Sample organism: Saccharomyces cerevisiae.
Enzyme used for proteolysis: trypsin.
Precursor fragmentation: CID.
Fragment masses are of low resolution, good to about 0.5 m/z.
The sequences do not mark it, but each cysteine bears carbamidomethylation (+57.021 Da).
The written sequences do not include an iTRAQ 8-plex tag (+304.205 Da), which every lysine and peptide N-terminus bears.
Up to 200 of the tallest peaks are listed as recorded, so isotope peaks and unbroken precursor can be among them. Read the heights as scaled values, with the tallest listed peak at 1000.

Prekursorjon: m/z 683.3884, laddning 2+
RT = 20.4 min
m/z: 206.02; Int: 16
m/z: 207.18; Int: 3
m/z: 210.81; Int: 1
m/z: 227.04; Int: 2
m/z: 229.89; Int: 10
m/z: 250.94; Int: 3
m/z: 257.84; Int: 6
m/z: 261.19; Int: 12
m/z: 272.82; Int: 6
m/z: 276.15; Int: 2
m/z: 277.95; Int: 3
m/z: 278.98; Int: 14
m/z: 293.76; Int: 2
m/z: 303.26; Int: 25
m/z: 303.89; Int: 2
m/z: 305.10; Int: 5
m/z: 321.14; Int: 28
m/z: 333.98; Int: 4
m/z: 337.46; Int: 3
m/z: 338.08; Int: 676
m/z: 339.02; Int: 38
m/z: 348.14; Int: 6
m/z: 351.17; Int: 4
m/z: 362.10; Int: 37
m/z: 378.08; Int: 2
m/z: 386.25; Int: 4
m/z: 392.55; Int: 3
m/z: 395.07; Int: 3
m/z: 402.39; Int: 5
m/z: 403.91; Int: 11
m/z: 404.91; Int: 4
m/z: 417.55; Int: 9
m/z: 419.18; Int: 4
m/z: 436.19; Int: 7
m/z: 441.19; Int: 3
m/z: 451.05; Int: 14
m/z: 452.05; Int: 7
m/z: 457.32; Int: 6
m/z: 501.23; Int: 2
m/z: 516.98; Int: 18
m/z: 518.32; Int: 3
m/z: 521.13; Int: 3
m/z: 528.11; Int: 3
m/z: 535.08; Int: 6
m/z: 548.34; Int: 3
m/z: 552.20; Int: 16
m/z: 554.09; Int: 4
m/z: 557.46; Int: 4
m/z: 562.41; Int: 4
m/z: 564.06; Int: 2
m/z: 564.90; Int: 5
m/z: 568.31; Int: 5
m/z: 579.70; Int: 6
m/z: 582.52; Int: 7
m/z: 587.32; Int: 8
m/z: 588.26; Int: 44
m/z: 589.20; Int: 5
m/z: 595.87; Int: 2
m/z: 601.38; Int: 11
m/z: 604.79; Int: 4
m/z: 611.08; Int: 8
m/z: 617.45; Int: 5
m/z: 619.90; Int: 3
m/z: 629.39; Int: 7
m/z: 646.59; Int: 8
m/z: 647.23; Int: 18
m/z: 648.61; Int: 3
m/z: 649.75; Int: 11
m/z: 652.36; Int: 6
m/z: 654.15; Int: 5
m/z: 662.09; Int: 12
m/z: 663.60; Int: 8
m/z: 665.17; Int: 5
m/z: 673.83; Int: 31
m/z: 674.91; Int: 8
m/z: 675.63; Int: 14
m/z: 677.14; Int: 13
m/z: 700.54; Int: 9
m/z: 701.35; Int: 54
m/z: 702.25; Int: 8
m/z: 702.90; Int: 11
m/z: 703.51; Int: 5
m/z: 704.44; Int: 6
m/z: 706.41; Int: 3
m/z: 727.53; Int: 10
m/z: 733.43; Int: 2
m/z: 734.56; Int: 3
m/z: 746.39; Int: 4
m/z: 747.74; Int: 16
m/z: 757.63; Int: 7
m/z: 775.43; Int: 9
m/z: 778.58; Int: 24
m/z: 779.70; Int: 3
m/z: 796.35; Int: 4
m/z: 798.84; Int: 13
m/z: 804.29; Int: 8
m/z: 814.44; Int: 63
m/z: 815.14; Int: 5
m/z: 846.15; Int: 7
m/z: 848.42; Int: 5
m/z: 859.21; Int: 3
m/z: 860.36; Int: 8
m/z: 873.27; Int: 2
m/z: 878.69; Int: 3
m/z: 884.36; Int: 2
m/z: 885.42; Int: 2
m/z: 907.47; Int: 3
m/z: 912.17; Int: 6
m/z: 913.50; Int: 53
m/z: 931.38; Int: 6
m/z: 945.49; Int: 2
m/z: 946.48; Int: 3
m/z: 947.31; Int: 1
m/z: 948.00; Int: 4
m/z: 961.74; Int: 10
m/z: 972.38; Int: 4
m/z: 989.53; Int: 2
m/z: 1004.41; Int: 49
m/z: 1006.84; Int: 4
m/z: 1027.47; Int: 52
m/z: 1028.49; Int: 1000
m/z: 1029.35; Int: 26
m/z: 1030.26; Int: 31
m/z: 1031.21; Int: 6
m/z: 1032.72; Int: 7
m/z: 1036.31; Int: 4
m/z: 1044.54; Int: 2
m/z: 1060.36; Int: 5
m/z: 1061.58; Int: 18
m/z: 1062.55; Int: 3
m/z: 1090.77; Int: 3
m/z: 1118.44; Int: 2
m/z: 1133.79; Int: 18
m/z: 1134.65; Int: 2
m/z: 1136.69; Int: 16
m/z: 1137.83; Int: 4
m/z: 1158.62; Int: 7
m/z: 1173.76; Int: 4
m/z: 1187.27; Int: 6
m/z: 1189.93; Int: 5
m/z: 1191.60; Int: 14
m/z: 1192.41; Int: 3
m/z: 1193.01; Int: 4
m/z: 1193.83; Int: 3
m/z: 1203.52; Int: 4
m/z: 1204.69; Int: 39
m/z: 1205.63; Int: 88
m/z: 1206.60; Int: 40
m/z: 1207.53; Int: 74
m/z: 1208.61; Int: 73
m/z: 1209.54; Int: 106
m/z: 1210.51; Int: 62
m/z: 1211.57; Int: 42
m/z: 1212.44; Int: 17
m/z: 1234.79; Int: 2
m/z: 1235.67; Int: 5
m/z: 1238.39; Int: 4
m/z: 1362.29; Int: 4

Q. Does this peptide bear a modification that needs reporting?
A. Nope.

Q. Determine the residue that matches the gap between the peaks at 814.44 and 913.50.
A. Difference 99.06, in line with valine (V) (residue mass 99.07).

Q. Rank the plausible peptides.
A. GPELLVDYR
Estimated probability: 99%

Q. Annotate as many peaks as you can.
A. 338.08 y2+; 1004.41 y8+; 362.10 b1+; 588.26 b3+; 701.35 b4+; 814.44 b5+; 913.50 b6+; 1028.49 b7+; 321.14 y2-NH3+; 589.20 b3+ iso1; 702.25 b4+ iso1; 1029.35 b7+ iso1

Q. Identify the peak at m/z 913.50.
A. Identity of m/z 913.50: b6+ - the first 6 residues (GPELLV), charge 1+.

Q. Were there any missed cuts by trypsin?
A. Count: 0.

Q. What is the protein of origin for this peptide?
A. Casein kinase II subunit alpha (CKA1, P15790), residues 238 to 246.